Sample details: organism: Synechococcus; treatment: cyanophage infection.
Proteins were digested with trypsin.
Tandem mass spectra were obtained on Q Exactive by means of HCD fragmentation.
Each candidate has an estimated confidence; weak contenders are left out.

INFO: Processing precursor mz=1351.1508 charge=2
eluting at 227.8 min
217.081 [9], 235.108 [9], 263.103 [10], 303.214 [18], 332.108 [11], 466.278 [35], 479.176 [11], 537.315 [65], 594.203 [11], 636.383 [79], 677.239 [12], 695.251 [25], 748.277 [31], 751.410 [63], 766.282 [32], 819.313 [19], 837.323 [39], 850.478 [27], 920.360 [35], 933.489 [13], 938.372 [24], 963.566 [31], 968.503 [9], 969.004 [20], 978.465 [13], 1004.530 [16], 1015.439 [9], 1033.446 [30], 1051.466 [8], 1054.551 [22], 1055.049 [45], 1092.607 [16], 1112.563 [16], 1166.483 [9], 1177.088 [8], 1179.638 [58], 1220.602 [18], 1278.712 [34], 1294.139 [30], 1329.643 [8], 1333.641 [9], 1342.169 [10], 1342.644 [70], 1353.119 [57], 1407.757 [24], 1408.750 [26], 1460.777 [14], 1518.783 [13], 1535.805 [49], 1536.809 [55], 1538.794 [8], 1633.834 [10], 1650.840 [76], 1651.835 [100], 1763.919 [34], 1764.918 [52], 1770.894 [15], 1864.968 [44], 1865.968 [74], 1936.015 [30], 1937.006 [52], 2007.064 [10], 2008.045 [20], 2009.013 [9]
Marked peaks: 217.081 internal SE; 235.108 a2; 263.103 b2; 303.214 y2; 332.108 internal SED; 466.278 y3; 479.176 b4; 537.315 y4; 594.203 b5; 636.383 y5; 677.239 b6-H2O; 695.251 b6; 748.277 b7-H2O; 751.410 y6; 766.282 b7; 819.313 b8-H2O; 837.323 b8; 850.478 y7; 920.360 b9-H2O; 938.372 b9; 963.566 y8; 968.503 y17++; 969.004 y17++ isotope; 1033.446 b10-H2O; 1051.466 b10; 1054.551 y19++; 1055.049 y19++ isotope; 1092.607 y9; 1166.483 b11; 1179.638 y10; 1278.712 y11; 1342.644 precursor-NH3++; 1407.757 y12; 1408.750 y12 isotope; 1518.783 y13-NH3; 1535.805 y13; 1536.809 y13 isotope; 1650.840 y14; 1651.835 y14 isotope; 1763.919 y15; 1764.918 y15 isotope; 1864.968 y16; 1865.968 y16 isotope; 1936.015 y17; 1937.006 y17 isotope; 2007.064 y18
Possible identities: {"DFSEDTAATIDQEVSELVDVAYKR": "99%"}
Elemental formula: C116H181N29O45 | Precursor error: +3.9 ppm | Share of listed intensity explained: 84% | Bonds covered: 20 of 23